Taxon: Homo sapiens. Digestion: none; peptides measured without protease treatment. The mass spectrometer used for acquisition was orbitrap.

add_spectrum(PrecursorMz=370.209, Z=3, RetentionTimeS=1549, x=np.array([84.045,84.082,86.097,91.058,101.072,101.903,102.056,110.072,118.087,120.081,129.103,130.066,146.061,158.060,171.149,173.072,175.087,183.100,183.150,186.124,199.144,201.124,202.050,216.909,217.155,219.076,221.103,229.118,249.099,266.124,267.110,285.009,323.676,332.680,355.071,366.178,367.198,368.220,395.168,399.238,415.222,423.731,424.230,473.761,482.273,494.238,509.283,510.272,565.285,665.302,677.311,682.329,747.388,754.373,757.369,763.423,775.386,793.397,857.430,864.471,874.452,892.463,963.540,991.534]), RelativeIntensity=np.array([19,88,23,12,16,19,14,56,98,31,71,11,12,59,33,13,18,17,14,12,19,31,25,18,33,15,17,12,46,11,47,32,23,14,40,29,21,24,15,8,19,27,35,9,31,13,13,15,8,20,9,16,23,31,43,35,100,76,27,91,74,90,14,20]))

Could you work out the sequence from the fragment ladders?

Neutral precursor mass: 1107.605 Da, from m/z 370.209 at charge 3+.

b ladder, starting at 1.007 for a proton, read from the N-terminus:
b2 229.118: +228.111 = perhaps D + L/I, or E + V, or M + P (order unknown)
b3 366.178: +137.060 = H
b4 494.238: +128.060 = Q
b6 665.302: +171.064 = perhaps G + N (order unknown)
b7 793.397: +128.095 = K
b8 892.463: +99.066 = V
b9 991.534: +99.071 = V
The last b ion falls 99.07 short of MH+ minus water, which corresponds to V

Reading, N- to C-terminus: [gap 228.111]HQ[gap 171.064]KVVV (unresolved stretches are given as masses).

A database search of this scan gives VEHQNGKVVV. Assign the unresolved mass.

- VE: calculated 228.111, observed 228.111
- NG: calculated 171.064, observed 171.064
The peptide's calculated mass is 1107.604 Da.

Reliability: 0.99
Fragment annotation: 84.045 [immonium E-H2O], 84.082 [immonium K-NH3], 101.072 [immonium Q], 102.056 [immonium E], 110.072 [immonium H], 118.087 [y1], 199.144 [y2-H2O], 201.124 [a2], 217.155 [y2], 229.118 [b2], 366.178 [b3], 395.168 [int EHQ], 399.238 [int NGKV], 494.238 [b4], 665.302 [b6], 775.386 [b7-H2O], 793.397 [b7], 864.471 [a8], 874.452 [b8-H2O], 892.463 [b8], 963.540 [a9], 991.534 [b9]